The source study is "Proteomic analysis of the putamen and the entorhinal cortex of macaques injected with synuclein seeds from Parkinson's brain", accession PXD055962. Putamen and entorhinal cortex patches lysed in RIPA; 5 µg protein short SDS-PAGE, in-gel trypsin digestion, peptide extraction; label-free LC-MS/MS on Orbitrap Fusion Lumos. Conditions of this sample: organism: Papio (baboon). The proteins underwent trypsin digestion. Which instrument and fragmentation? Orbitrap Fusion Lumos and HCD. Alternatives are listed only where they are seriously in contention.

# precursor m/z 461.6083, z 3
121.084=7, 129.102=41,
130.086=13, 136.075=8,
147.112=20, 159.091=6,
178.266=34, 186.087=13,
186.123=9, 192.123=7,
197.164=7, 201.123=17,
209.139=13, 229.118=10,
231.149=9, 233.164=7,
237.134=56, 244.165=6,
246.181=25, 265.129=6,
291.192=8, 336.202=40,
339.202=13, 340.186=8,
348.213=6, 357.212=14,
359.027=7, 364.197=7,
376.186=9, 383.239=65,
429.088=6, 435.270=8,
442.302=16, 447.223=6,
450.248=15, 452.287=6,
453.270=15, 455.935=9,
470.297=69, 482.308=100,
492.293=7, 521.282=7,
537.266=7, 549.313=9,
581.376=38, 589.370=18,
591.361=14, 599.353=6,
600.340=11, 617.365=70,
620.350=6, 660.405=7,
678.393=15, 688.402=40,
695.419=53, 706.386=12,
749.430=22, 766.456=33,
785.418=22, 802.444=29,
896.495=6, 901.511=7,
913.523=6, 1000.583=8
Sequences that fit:
1. KLDLFANVVHVK | very strong
Matched intensity: 85%; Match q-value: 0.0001; Measured neutral mass: 1381.803 Da
Fragment ions: y1-H2O = 129.102; y1-NH3 = 130.086; y1 = 147.112; internal-AN = 186.087; y3(2+) = 192.123; internal-LD-CO = 201.123; internal-VH-CO = 209.139; internal-LD = 229.118; internal-VH = 237.134; y2 = 246.181; y5(2+) = 291.192; internal-VVH = 336.202; b3-H2O = 339.202; b3-NH3 = 340.186; y6(2+) = 348.213; b3 = 357.212; internal-DLF = 376.186; y3 = 383.239; internal-VVHV = 435.270; a4 = 442.302; internal-DLFA = 447.223; internal-NVVH = 450.248; b4-H2O = 452.287; b4-NH3 = 453.270; precursor-NH3(3+) = 455.935; b4 = 470.297; y4 = 482.308; y5 = 581.376; a5 = 589.370; b5-H2O = 599.353; b5-NH3 = 600.340; b5 = 617.365; a6 = 660.405; y6-NH3 = 678.393; b6 = 688.402; y6 = 695.419; y7-NH3 = 749.430; y7 = 766.456; b7-NH3 = 785.418; b7 = 802.444; y8-NH3 = 896.495; b8 = 901.511; y8 = 913.523; b9 = 1000.583